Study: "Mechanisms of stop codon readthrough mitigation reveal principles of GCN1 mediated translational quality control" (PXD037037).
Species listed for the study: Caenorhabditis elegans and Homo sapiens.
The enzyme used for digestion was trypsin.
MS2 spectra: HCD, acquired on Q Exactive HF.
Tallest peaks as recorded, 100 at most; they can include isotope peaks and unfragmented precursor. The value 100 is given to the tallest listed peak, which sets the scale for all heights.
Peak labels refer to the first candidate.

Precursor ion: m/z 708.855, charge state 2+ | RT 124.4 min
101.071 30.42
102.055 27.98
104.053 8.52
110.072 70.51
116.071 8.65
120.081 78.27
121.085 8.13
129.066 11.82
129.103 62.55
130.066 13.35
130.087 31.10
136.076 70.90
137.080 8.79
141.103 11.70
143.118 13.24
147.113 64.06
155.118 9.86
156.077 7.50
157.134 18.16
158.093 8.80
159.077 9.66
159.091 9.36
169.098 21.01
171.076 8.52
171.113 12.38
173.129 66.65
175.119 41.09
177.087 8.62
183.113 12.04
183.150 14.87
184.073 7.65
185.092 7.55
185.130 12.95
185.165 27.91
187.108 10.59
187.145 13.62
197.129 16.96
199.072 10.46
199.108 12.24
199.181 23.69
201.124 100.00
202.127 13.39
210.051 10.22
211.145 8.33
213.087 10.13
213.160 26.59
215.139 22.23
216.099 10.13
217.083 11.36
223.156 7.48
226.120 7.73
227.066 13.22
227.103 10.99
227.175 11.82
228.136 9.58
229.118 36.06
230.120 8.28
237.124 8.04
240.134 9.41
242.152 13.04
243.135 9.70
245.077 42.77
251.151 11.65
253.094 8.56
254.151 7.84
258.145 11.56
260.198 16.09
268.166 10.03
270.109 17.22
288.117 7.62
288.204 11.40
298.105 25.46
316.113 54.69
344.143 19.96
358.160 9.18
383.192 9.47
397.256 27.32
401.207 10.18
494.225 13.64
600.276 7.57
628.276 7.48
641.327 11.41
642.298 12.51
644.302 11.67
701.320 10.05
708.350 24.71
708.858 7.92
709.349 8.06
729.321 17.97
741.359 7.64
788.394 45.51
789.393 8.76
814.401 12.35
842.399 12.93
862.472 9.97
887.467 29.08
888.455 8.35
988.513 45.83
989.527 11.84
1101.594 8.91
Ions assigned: {"147.113": "y1 +K", "260.198": "y2 +I", "397.256": "y3 +H", "641.327": "y5 +ED", "788.394": "y6 +F", "887.467": "y7 +V", "988.513": "y8 +T", "1101.594": "y9 +L", "245.077": "b2 +ED", "316.113": "b3 +A", "129.103": "y1-H2O", "130.087": "y1-NH3", "227.066": "b2-H2O", "298.105": "b3-H2O", "102.055": "a1", "217.083": "a2", "288.117": "a3", "708.858": "prec++", "110.072": "Imm-H", "120.081": "Imm-F", "121.085": "Imm-F isotope", "789.393": "y6 isotope"}
Assignment: EDALTVFEDHIK - confident
Monoisotopic mass: 1415.6933 Da | Intensity explained: 37% | Backbone bonds with an ion: 9 of 11 | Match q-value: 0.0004 | Protein match: WW domain-containing protein ZK1098.1 (prp-40, P34600)